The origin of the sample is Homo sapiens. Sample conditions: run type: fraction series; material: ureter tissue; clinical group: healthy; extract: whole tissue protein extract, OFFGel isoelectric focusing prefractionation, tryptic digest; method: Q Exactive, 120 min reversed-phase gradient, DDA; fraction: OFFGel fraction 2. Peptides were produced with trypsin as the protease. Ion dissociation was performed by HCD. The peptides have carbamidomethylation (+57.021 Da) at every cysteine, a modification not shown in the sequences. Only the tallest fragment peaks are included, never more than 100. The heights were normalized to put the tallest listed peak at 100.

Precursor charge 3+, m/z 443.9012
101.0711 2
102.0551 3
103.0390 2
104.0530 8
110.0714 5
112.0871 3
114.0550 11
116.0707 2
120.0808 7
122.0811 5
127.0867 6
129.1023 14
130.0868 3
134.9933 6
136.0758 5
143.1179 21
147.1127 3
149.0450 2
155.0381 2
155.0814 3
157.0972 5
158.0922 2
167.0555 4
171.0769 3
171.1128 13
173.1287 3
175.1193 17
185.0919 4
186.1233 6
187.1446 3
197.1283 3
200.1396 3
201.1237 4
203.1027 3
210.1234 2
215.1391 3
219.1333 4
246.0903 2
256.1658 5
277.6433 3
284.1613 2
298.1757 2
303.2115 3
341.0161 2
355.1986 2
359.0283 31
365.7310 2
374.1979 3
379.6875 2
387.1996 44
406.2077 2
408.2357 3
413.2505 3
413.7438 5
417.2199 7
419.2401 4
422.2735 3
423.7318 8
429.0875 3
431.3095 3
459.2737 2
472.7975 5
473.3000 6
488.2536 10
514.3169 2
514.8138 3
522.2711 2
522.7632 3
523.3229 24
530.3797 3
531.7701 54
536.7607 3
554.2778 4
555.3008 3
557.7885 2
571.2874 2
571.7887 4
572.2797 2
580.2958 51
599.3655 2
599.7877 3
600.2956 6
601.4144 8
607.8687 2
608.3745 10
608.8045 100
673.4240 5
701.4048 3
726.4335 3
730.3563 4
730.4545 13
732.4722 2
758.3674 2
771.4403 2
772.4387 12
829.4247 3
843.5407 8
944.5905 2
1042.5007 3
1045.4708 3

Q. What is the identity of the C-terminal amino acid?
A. Arginine, written R.

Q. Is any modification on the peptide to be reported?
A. No reportable modification.

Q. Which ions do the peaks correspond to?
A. y10++ (608.8045) | y8++ (531.7701) | y9++ (580.2958) | y3-H2O+ (387.1996) | a2+ (143.1179) | y1+ (175.1193) | b2+ (171.1128) | y7++ (488.2536) | y6++ (423.7318) | y10-NH3++ (600.2956) | internal GP-CO (127.0867) | internal PS-CO (157.0972) | internal PS (185.0919) | y5-NH3+ (730.3563) | y9-NH3++ (571.7887) | immonium E (102.0551) | y6-NH3+ (829.4247) | internal GP (155.0814) | y5++ (374.1979) | immonium R-NH3 (112.0871) | y8-H2O++ (522.7632) | y9-H2O++ (571.2874) | y1-NH3+ (158.0922) | y10+++ (406.2077) | b4+ (355.1986)

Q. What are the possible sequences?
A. LGPSEVWRTER
Match probability: 99%